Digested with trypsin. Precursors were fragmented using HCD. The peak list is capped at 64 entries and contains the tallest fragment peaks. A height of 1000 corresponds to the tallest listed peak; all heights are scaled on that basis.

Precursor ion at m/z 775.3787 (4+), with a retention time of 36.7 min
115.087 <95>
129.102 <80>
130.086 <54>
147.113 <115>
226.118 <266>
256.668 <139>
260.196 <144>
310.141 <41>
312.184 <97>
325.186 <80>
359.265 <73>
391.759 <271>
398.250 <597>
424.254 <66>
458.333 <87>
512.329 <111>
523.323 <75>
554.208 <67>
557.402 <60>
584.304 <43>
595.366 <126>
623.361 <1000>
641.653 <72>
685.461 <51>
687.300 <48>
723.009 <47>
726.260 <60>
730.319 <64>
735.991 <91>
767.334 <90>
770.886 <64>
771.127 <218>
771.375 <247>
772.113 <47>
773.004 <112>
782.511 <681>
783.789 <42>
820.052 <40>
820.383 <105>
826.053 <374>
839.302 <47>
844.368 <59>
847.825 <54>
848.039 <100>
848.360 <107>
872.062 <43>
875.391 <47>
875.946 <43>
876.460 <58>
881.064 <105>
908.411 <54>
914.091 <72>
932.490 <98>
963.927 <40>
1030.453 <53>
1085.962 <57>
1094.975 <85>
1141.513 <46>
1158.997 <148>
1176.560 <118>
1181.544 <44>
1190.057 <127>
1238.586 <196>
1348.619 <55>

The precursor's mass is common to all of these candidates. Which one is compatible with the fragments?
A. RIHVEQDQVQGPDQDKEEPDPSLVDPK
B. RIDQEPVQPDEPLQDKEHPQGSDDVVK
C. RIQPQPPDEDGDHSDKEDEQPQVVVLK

Option C.

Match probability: 99%
Fragment matches: 129.10 [y1-H2O] | 130.09 [y1-NH3] | 147.11 [y1] | 226.12 [int QP] | 260.20 [y2] | 310.14 [int PPD] | 312.18 [b5(2+)] | 325.19 [int PQV] | 359.27 [y3] | 391.76 [y7(2+)] | 398.25 [b3] | 424.25 [int PQVV] | 458.33 [y4] | 523.32 [int PQVVV] | 554.21 [int PPDED] | 557.40 [y5] | 584.30 [y15(3+)] | 595.37 [a5] | 623.36 [b5] | 641.65 [y17(3+)] | 685.46 [y6] | 687.30 [b18(3+)] | 723.01 [y19(3+)] | 730.32 [b19(3+)] | 770.89 [parent-H2O(4+)] | 771.13 [parent-NH3(4+)] | 771.38 [parent-NH3(4+)+i] | 773.00 [b20(3+)] | 782.51 [y7] | 826.05 [y22(3+)] | 844.37 [b15(2+)] | 848.04 [b22(3+)] | 875.95 [y15(2+)] | 881.06 [b23(3+)] | 908.41 [b16(2+)] | 914.09 [b24(3+)] | 932.49 [b8] | 963.93 [b17-H2O(2+)] | 1030.45 [b18(2+)] | 1085.96 [b19-H2O(2+)] | 1094.98 [b19(2+)] | 1141.51 [y20(2+)] | 1159.00 [b20(2+)] | 1176.56 [b10] | 1181.54 [y21-NH3(2+)] | 1190.06 [y21(2+)] | 1238.59 [y22(2+)] | 1348.62 [b12]